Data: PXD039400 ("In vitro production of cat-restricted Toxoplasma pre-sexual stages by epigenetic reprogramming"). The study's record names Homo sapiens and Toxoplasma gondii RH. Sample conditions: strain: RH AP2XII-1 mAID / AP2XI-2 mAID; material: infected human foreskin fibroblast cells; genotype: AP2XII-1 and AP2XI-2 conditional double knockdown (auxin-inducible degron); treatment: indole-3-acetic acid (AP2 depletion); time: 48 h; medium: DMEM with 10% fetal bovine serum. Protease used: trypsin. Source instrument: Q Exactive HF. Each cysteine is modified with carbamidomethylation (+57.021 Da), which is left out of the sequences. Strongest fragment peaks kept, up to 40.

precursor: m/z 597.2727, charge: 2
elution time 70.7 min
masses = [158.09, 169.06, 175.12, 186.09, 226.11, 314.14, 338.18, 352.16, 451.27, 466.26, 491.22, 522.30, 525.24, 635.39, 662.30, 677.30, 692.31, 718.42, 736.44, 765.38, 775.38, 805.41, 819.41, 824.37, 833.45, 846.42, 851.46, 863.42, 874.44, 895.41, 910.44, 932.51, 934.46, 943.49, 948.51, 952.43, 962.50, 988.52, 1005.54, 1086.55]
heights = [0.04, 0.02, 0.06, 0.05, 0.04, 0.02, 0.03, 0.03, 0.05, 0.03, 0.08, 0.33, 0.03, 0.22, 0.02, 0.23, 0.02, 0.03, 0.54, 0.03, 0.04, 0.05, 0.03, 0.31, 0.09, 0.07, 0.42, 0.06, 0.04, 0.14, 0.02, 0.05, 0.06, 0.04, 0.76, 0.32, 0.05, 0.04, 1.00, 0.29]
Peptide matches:
#1 SGPGAFWGSGDR - 0.99
Calculated mass: 1192.5261 Da
Error: +3.9 ppm
Protein match: Sap18 (Sin3 associated polypeptide p18),putative (BN1205_048010, V4ZG90)
Location: 381-392
Measured neutral mass: 1192.531 Da
Marked peaks: y1 = 175.12, y5 = 491.22, y6 = 677.30, y7 = 824.37, y8 = 895.41, y9 = 952.43, y10^2 = 525.24, y1-NH3 = 158.09, b5-H2O = 352.16
Further peaks fit a co-eluting peptide: NAGPDTIALYR/2 at m/z 595.81, with b2 = 186.09, y2 = 338.18, y3 = 451.27, y4 = 522.30, y5 = 635.39, y6 = 736.44, y7 = 851.46, y8 = 948.51, y9 = 1005.54